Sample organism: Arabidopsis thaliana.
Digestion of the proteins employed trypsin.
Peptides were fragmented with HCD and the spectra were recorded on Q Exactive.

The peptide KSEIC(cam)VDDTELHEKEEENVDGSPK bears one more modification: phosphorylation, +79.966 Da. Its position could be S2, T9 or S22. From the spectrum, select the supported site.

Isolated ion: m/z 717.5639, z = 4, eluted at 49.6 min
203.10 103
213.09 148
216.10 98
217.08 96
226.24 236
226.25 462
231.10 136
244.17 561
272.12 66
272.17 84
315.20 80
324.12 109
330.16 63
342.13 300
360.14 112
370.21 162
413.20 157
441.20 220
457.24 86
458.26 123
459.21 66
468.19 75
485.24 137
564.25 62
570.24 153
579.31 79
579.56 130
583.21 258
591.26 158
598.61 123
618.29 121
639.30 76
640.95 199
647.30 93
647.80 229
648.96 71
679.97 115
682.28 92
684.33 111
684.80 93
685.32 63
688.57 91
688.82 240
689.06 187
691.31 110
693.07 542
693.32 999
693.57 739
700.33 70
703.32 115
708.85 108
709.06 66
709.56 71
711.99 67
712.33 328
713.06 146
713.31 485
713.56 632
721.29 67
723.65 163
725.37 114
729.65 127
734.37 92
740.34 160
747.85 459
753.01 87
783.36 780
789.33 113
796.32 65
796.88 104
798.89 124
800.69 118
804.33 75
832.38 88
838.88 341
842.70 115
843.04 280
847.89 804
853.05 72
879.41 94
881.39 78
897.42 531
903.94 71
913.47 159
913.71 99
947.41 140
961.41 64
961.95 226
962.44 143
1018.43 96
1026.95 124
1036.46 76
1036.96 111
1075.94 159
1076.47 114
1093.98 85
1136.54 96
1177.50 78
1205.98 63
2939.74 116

It sits on S22: KSEIC(cam)VDDTELHEKEEENVDGS(ph)PK. On the basis of y5 at 583.21, y13++ at 789.33 and b20+++ at 800.69, the site that fits is S22, not T9. y5 at 583.21, y16+++ at 640.95 and y18++ at 1075.94 can be matched with the modification on S22, but not with it on S2.

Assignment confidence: 99%
Fragment ions: 244.17 y2; 468.19 y4; 583.21 y5; 682.28 y6; 796.32 y7; 789.33 y13++; 564.25 y14+++; 640.95 y16+++; 1018.43 y17++; 1075.94 y18++; 913.71 y23+++; 458.26 b4; 618.29 b5; 832.38 b7; 947.41 b8; 1177.50 b10; 1036.46 b17++; 691.31 b17+++; 800.69 b20+++; 370.21 y4-H3PO4; 485.24 y5-H3PO4; 740.34 y13-H3PO4++; 796.88 y14-H3PO4++; 1026.95 y18-H3PO4++; 700.33 b6-NH3; 693.07 precursor-H3PO4++++; 713.06 precursor-H2O++++; 713.31 precursor-NH3++++; 272.12 int VDG; 330.16 int SEI; 459.21 int DTEL; 693.32 precursor-H3PO4++++ isotope; 693.57 precursor-H3PO4++++ 2nd isotope; 713.56 precursor-NH3++++ isotope; 1036.96 b17++ isotope